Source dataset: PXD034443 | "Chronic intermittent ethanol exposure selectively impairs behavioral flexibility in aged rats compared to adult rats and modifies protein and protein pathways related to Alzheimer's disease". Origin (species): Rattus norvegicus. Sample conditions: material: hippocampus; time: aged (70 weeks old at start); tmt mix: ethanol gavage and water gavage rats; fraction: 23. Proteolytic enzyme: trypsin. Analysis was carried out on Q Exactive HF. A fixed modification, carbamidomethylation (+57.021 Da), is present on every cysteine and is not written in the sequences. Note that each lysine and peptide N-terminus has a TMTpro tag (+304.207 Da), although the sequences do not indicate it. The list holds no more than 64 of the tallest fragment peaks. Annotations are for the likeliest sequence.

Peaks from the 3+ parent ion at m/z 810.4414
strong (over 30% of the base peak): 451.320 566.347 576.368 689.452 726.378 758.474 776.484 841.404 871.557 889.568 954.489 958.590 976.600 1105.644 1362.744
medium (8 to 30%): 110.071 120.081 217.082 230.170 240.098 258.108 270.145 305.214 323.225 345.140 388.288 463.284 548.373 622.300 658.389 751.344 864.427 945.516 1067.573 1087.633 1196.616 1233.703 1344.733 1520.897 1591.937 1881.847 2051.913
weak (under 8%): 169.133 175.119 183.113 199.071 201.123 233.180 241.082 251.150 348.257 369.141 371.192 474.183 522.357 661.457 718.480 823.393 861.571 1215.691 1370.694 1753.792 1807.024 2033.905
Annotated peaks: y1 (451.32) | y2 (566.35) | y3 (726.38) | y4 (841.40) | y5 (954.49) | y6 (1067.57) | y7 (1196.62) | b2 (463.28) | b3 (576.37) | b4 (689.45) | b5 (776.48) | b6 (889.57) | b7 (976.60) | b8 (1105.64) | b9 (1233.70) | b10 (1362.74) | y4-H2O (823.39) | b5-H2O (758.47) | b6-H2O (871.56) | b7-H2O (958.59) | b8-H2O (1087.63) | b9-H2O (1215.69) | b10-H2O (1344.73) | a3 (548.37) | a4 (661.46) | a6 (861.57) | LS-H2O internal (183.11) | SE-H2O internal (199.07) | LS internal (201.12) | SE internal (217.08) | EQ-H2O internal (240.10) | EQ internal (258.11) | SEQ internal (345.14) | QEL internal (371.19) | SEQE internal (474.18) | intact tag (305.21)
Best hit: GTLLSLSEQELLDCDK
Certainty: very high
PTMs: only the fixed ones; Monoisotopic mass: 2428.3016 Da; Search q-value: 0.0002; Protein match: Cathepsin F (Ctsf, Q499S6); Residues: 291-306; Protein's organism: Rattus norvegicus; Measured neutral mass: 2428.302 Da